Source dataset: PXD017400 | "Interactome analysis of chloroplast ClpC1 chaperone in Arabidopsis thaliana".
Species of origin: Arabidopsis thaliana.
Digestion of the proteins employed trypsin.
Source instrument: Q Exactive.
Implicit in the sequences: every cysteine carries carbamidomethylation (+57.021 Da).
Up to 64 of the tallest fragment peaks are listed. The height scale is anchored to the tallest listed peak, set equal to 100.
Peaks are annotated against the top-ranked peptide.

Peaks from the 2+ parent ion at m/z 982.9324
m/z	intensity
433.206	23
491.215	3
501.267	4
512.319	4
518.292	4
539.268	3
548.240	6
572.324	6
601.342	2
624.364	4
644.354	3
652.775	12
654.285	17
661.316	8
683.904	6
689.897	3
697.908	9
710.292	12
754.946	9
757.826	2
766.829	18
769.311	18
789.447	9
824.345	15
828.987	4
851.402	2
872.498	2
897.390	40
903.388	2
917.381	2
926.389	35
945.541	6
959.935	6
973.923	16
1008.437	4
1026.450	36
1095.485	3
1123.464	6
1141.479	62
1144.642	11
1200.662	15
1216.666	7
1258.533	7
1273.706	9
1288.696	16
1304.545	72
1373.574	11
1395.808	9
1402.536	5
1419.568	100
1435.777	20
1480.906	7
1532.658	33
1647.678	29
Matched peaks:
- y5, 654.285
- y6 +D, 769.311
- y8 +EK, 1026.450
- y9 +D, 1141.479
- y10 +Y, 1304.545
- y10^2+, 652.775
- y11 +D, 1419.568
- y11^2+, 710.292
- y12 +L, 1532.658
- y12^2+, 766.829
- y13 +D, 1647.678
- y13^2+, 824.345
- y15^2+ +GF, 926.389
- b4, 433.206
- b6 +LD, 661.316
- y8-H2O, 1008.437
- y9-H2O, 1123.464
- y11-NH3, 1402.536
- y12-H2O^2+, 757.826
- y15-H2O^2+, 917.381
- p-H2O^2+, 973.923
- int. FDLD, 491.215
Proposed peptides:
1) IGFDLDYDEKDS(fo)SYNR - 0.65
2) IGFDLDYDEKDSS(fo)YNR - 0.25
Localization is not certain.